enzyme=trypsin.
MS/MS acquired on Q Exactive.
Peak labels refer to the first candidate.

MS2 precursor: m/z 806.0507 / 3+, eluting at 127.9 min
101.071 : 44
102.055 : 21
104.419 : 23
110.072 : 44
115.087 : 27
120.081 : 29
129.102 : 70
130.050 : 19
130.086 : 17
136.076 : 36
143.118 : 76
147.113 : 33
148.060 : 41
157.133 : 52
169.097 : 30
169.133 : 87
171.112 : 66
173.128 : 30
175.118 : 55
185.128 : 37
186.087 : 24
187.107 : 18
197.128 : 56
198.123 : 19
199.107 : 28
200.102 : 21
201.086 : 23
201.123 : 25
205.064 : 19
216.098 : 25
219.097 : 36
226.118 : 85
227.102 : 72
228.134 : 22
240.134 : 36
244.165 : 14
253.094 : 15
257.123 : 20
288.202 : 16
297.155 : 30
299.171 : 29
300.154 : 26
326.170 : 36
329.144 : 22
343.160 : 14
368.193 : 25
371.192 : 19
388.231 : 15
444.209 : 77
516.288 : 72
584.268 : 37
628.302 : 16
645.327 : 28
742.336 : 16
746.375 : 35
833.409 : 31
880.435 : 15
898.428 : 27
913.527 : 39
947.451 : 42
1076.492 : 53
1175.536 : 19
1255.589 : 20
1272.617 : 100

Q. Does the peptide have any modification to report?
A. Yes. Modification list: oxidation on M11.

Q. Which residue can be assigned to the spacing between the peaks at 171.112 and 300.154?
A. It works out to 129.042, which fits glutamate (E) (residue mass 129.043).

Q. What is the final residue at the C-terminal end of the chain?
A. It is arginine (R).

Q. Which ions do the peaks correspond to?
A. y1 +R at 175.12 | y3 +VN at 388.23 | y5 +GA at 516.29 | y6 +E at 645.33 | y7 +T at 746.38 | y8 +S at 833.41 | y9 +N at 947.45 | y10 +E at 1076.49 | y12 +PV at 1272.62 | b2 +AV at 171.11 | b3 +E at 300.15 | b4 +A at 371.19 | b8 at 742.34 | b10 +VG at 898.43 | y6-NH3 at 628.30 | y12-NH3 at 1255.59 | a2 at 143.12 | int GAV at 228.13 | int AGQ at 257.12 | int PVE at 326.17 | int VEN at 343.16 | Imm-Q at 101.07 | Imm-E at 102.06

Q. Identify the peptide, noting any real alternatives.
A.
- AVEAGQADVGM(ox)VPVENSTEGAVNR (0.99)

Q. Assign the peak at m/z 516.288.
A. m/z 516.288 represents y5, namely the last 5 residues (GAVNR), charge 1+.

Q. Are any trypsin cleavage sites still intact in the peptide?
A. There are none.

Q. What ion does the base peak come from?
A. The m/z 1272.617 peak is y12, meaning the last 12 residues (PVENSTEGAVNR), charge 1+.